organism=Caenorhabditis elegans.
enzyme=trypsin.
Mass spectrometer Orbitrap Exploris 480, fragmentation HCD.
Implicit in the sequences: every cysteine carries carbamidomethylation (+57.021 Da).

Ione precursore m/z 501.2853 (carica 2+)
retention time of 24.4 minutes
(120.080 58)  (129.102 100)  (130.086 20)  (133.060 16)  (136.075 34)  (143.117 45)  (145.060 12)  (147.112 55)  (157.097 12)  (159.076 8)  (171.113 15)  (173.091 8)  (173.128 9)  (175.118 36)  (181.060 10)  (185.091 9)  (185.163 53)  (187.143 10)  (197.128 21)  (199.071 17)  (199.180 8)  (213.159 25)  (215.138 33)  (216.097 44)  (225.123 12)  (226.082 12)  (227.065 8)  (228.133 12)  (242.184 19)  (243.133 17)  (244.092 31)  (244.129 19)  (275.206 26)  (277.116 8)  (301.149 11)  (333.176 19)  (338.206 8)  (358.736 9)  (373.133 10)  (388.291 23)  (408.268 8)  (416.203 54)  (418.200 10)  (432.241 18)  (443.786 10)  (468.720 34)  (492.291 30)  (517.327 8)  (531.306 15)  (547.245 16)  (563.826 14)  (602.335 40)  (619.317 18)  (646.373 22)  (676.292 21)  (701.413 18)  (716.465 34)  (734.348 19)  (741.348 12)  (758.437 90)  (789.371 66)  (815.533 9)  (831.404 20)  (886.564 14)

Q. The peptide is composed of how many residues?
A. 11 residues long.

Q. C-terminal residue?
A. Lysine (K).

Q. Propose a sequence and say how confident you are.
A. SGVGVAVVGEK
Est. probability: 99%

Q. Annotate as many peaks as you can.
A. y1-H2O = 129.102, y1-NH3 = 130.086, b2 = 145.060, y1 = 147.112, b3 = 244.129, b4 = 301.149, y3 = 333.176, y4 = 432.241, y5 = 531.306, y7 = 701.413, y8 = 758.437